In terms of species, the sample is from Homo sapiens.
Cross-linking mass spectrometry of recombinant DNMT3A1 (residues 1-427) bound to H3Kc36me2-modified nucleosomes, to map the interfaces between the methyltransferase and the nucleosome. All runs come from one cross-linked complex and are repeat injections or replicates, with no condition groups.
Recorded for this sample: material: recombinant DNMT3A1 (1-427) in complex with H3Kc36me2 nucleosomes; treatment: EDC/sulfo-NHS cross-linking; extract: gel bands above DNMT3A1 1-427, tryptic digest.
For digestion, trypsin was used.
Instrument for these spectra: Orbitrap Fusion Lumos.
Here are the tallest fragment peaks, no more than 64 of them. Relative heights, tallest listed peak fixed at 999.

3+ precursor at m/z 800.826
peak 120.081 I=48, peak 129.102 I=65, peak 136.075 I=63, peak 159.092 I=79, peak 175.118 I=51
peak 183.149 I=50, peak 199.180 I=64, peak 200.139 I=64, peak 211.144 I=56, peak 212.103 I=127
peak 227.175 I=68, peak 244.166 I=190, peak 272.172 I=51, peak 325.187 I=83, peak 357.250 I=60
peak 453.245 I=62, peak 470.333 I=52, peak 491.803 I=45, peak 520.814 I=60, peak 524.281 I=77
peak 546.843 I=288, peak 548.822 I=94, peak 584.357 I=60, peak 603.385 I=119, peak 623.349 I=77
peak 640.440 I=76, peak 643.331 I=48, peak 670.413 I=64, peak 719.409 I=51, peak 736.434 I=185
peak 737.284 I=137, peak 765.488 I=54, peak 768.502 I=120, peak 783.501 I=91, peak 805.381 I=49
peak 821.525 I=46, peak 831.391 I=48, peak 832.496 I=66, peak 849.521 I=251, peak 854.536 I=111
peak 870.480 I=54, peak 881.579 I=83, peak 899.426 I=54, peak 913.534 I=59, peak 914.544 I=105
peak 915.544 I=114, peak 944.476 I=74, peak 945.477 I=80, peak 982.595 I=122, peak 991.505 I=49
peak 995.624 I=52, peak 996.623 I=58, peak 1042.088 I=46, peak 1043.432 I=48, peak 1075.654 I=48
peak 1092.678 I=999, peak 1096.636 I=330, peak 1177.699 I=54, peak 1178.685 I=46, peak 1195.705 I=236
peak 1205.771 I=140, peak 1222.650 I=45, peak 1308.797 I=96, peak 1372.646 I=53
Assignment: LLGK(cm)VTIAQGGVLPNIQAVLLPK (moderate)
What each peak is: 1092.678 is y10, 1096.636 is b11, 546.843 is y10^2+, 1195.705 is b12, 244.166 is y2, 1205.771 is y11, 212.103 is internal PN, 982.595 is b9, 768.502 is y7, 603.385 is y11^2+, 854.536 is b8, 1308.797 is b13, 548.822 is b11^2+, 783.501 is b7, 325.187 is internal LPN, 881.579 is y8, 623.349 is internal PNIQAV, 524.281 is internal PNIQA, 640.440 is y6, 227.175 is b2, 129.102 is y1-H2O, 199.180 is a2, 670.413 is b6, 453.245 is internal PNIQ, 357.250 is y3, 996.623 is y9 isotope, 211.144 is internal LP, 1177.699 is b12-H2O, 765.488 is b7-H2O, 470.333 is y4, 995.624 is y9, 183.149 is internal LP-CO, 1075.654 is y10-NH3, 1178.685 is b12-NH3, 491.803 is b9^2+